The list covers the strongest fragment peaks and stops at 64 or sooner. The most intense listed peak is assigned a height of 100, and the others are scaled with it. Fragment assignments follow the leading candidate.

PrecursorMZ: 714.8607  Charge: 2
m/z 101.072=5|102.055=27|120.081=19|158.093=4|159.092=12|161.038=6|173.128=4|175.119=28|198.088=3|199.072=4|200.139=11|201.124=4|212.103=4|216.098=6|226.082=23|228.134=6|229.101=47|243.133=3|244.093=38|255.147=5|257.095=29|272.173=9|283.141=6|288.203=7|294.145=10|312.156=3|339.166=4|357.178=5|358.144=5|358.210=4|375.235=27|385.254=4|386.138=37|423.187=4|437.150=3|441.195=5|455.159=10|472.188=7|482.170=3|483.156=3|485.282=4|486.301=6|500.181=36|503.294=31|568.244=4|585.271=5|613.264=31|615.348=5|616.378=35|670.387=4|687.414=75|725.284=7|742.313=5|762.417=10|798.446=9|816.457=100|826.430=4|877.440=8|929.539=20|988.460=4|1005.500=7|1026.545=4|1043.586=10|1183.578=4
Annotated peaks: no ion series assigned
Likeliest peptide: unassigned
Precursor neutral mass: 1427.707 Da

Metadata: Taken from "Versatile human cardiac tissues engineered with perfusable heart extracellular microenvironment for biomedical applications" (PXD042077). Biological source: Sus scrofa domesticus. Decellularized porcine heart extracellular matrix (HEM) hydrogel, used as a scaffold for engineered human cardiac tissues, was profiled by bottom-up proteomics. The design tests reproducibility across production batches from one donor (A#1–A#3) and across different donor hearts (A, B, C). The peptides result from digestion with trypsin. Acquired on Q Exactive HF with HCD.